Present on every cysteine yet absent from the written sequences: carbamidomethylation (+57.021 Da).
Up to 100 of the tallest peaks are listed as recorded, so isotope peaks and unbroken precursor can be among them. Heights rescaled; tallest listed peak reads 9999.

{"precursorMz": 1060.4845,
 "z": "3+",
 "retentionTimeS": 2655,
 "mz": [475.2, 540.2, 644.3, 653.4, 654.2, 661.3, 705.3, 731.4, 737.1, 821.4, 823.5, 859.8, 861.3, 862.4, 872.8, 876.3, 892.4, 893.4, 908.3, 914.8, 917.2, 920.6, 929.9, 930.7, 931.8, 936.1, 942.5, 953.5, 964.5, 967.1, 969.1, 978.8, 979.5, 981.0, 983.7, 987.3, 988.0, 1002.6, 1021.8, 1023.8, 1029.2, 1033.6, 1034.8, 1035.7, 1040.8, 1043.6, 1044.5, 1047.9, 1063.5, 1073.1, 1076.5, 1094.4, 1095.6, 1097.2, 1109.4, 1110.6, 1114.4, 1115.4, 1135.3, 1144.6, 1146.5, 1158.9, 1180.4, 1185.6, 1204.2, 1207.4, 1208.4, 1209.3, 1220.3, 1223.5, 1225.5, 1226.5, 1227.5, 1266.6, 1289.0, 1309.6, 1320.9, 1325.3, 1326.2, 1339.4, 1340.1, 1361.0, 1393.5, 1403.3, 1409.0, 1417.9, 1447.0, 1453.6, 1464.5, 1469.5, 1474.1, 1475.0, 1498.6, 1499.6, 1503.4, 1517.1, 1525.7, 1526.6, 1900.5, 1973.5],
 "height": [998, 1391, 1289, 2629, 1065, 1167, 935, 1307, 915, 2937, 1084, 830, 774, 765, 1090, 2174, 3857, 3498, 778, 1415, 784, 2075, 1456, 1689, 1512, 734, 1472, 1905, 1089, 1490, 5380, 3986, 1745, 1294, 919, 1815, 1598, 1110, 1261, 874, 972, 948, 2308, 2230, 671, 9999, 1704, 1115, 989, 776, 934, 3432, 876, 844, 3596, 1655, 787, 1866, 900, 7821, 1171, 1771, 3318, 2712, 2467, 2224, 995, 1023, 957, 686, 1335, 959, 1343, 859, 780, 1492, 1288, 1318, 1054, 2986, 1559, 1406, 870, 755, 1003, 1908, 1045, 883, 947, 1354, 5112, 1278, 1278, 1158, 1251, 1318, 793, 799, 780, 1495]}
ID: IDPDVIDEDDVEM[+15.9949]LEDLIMAACNEALSK
Reliability: good, 90%
PTMs: oxidation on M13
Theoretical neutral mass: 3178.4244 Da
Precursor mass error: +2.3 ppm
Bonds covered: 11 of 27
Organism: Eubacterium limosum
Precursor neutral mass: 3178.432 Da
Order not fixed by the main ion series: I1-V5, D7-E15, M19-A20, N23-L26
Labelled peaks: 661.3: y6, 821.4: y7, 892.4: y8, 1094.4: y10, 1207.4: y11, 1320.9: y23++, 540.2: b5, 653.4: b6, 872.8: b15++, 930.7: b16++, 1043.6: b18++, 1144.6: b20++, 1180.4: b21++, 1474.1: b26++, 1517.1: b27++, 644.3: y6-NH3, 1076.5: y10-H2O, 1109.4: b19++ or b10-H2O, 654.2: b6 iso1

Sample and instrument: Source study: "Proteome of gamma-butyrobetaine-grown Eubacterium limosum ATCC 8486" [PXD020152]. Biological source: Eubacterium limosum. Sample details: strain: ATCC 8486; genome: CP019962.1; material: cells; treatment: gamma-butyrobetaine as growth substrate; dose: 50 mM; medium: defined anaerobic low salt medium. The proteins were cleaved with trypsin. Tandem mass spectra were obtained on Orbitrap Fusion. Fragment masses are of low resolution, good to about 0.5 m/z.